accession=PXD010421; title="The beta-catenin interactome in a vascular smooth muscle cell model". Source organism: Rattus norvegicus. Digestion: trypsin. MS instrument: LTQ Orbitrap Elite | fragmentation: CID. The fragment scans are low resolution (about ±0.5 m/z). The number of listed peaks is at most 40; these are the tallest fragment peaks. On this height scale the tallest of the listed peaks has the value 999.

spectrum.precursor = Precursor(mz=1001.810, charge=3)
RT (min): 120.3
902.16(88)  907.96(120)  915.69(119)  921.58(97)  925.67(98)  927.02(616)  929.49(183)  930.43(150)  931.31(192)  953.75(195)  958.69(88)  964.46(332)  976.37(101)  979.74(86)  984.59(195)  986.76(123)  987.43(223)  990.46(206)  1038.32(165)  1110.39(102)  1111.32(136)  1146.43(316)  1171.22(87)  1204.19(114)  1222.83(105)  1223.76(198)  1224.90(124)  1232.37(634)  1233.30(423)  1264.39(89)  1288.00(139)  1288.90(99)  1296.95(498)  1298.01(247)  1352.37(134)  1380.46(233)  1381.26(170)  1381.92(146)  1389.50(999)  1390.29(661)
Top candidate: unidentified